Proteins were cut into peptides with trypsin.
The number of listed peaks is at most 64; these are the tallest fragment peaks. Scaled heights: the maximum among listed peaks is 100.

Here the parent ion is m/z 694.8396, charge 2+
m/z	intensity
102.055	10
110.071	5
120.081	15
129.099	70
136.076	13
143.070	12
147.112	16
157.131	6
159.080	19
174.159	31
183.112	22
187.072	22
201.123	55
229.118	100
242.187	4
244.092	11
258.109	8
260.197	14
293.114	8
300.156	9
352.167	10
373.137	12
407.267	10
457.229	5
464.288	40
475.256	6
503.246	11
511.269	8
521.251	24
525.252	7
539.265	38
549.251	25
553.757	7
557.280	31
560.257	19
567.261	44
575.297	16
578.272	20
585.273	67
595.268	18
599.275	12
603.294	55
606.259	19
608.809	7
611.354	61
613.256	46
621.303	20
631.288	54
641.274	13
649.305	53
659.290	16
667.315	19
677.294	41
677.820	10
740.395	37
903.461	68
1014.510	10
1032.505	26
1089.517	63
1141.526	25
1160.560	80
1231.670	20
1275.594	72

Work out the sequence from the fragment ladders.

The precursor at m/z 694.8396, charge 2+, has a neutral mass of 1387.665 Da.

We read the y series from the C-terminus, starting from water plus a proton (19.018):
y1 147.112: +128.094 = K
y2 260.197: +113.085 = L/I
y3 407.267: +147.070 = F
y4 464.288: +57.021 = G
y5 611.354: +147.066 = F
y6 740.395: +129.041 = E
y7 903.461: +163.066 = Y
y8 1032.505: +129.044 = E
y9 1089.517: +57.012 = G
y10 1160.560: +71.043 = A
y11 1275.594: +115.034 = D
Gap between the last y ion and the whole peptide (MH+): 113.08 = L/I

Series: b; read from: N-terminus; start: a proton (1.007):
b2 229.118: +228.111 = possibly D + L/I, or E + V, or M + P
b3 300.156: +71.038 = A

Result: IDAGEYEFGFLK, 1387.666 Da (calculated). Telling L from I takes more than these masses.

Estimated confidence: 99%
Annotated peaks: b2 at 229.118; y10 at 1160.560; y11 at 1275.594; y7 at 903.461; y9 at 1089.517; y5 at 611.354; a2 at 201.123; y4 at 464.288; y6 at 740.395; y8 at 1032.505; int DA at 187.072; y1 at 147.112; imm. F at 120.081; y2 at 260.197; imm. Y at 136.076; int DAGE at 373.137; int DAG at 244.092; imm. E at 102.055; y3 at 407.267; int FGF at 352.167; b3 at 300.156; int AGE at 258.109; int EY at 293.114; y2-H2O at 242.187